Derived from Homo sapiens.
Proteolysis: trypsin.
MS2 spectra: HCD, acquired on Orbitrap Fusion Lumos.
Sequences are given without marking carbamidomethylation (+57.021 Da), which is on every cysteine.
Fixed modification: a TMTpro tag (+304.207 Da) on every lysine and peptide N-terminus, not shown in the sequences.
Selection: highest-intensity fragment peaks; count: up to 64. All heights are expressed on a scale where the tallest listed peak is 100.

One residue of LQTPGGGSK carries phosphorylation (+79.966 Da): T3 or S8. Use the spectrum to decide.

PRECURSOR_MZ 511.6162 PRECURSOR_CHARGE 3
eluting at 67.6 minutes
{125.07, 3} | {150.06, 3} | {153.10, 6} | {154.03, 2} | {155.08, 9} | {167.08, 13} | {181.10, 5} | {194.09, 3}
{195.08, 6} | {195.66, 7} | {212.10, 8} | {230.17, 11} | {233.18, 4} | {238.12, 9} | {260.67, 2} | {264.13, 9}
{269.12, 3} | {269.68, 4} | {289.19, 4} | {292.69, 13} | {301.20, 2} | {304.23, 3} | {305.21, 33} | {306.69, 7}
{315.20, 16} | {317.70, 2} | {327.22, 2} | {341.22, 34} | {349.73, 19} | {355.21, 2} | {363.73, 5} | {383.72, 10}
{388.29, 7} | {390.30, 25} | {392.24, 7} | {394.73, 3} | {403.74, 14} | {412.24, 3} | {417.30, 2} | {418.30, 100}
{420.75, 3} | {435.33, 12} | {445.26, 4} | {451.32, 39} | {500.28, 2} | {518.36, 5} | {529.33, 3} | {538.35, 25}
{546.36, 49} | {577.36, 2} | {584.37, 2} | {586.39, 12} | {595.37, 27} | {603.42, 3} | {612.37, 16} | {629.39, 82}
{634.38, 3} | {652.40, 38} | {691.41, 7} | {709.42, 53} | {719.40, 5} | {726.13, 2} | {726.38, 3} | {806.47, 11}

T3 is the modified position, so the peptide reads LQT(ph)PGGGSK. y3 at 595.37, y4 at 652.40 and y5 at 709.42 can be matched with the modification on T3, but not with it on S8.

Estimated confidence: very high, 99%
Peak identities:
y1 451.32
y2 538.35
y2^2 269.68
y3 595.37
y4 652.40
y5 709.42
y5^2 355.21
y6 806.47
y6^2 403.74
b1 418.30
b2 546.36
y2-H2O^2 260.67
y3-H2O 577.36
y3-H2O^2 289.19
y4-H2O 634.38
y4-H2O^2 317.70
y5-H2O 691.41
y6-H2O^2 394.73
y7-H3PO4^2 445.26
b2-NH3 529.33
b3-H3PO4 629.39
a1 390.30
a2 518.36
int(PG) 155.08
int(PGG) 212.10
int(PGGG) 269.12
tag ion 305.21